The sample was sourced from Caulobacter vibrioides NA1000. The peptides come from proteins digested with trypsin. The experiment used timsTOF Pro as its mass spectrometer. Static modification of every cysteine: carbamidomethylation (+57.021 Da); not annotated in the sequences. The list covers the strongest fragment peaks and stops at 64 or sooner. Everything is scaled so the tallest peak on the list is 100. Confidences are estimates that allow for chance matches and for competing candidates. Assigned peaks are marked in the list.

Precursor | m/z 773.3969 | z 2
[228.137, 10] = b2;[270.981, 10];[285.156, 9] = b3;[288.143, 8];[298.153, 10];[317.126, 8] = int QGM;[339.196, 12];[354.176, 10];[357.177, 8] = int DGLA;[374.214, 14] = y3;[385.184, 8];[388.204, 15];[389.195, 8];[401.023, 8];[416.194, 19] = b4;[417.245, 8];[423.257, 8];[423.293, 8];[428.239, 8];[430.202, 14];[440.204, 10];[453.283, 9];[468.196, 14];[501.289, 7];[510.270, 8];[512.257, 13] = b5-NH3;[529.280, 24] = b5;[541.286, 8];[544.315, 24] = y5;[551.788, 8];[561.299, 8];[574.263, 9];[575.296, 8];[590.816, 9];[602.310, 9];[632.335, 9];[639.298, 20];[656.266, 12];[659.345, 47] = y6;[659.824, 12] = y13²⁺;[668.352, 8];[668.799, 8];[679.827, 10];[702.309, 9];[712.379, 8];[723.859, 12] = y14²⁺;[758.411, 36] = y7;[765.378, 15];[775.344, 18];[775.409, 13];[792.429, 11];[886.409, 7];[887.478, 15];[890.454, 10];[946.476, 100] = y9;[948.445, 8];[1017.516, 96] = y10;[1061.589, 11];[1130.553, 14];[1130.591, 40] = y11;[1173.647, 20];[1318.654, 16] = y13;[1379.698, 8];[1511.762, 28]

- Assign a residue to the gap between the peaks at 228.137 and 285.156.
  Taking the difference yields 57.019, in agreement with glycine (G), residue mass 57.021.

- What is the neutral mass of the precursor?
  1544.779 Da = 2 × (m/z − 1.00728).

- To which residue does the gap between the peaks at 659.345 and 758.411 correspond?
  The gap comes to 99.066. The residue that fits is valine (V), residue mass 99.068.

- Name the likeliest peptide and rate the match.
  #1 VQGMIAGMVDGLAQR, probability 0.99

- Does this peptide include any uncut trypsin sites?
  There are none.

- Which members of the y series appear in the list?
  y3, y5, y6, y7, y9, y10, y11, y13 and y14.

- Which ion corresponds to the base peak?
  mz=946.476; ion=y9; description=the last 9 residues (GMVDGLAQR), charge 1+